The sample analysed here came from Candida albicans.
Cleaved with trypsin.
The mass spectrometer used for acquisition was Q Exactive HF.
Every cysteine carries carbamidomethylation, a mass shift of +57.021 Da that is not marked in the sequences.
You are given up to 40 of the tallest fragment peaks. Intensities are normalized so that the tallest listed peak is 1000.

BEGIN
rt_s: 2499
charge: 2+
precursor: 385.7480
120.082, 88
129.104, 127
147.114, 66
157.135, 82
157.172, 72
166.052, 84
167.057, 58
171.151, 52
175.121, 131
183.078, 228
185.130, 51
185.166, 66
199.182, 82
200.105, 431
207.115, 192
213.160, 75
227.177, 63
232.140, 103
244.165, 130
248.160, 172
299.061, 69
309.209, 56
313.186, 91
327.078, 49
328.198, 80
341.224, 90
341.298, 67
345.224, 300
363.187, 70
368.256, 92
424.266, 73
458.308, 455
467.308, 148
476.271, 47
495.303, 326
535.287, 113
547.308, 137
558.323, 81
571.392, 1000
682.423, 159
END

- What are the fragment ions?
  y1 175.121 | b2-NH3 183.078 | internal-LI-CO 199.182 | b2 200.105 | internal-LI 227.177 | y2 232.140 | b3 313.186 | y3-NH3 328.198 | y3 345.224 | y4 458.308 | y5 571.392 | y6-NH3 682.423

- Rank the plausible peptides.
  AQLIIGR
Confidence: near certain, 98%
Lower-ranked matches: none
Looks chimeric with: GRPLAIALDTK [z=3] - y1 147.114 | y2 248.160 | y3 363.187 | b4 424.266 | y4 476.271 | b5 495.303 | y5 547.308